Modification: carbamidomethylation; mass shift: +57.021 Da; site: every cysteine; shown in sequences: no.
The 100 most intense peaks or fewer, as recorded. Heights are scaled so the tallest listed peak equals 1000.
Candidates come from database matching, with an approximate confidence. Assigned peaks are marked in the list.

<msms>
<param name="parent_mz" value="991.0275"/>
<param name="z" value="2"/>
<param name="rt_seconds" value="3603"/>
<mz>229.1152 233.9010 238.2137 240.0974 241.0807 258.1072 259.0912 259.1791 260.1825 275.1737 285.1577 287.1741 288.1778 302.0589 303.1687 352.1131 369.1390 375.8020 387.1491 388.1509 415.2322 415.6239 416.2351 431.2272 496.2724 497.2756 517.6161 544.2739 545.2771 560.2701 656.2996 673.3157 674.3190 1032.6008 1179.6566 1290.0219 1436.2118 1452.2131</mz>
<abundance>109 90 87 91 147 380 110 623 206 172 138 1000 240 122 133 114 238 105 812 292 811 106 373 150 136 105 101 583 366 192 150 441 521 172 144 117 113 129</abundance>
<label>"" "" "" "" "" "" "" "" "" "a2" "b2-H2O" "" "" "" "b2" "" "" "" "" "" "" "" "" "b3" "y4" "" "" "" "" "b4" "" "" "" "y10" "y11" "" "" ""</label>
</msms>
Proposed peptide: [+42.0106]-IFQEEIFGPVLAVTTFK - 0.35
Measured neutral mass: 1980.040 Da

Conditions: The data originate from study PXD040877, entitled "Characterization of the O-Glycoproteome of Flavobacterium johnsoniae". Sample species: Flavobacterium johnsoniae UW101. The sample: strain: UW101; material: soluble fraction; extract: SDS-PAGE gel bands, trypsin digest. Peptides were produced with trypsin as the protease. The mass spectrometer was Orbitrap Fusion Lumos.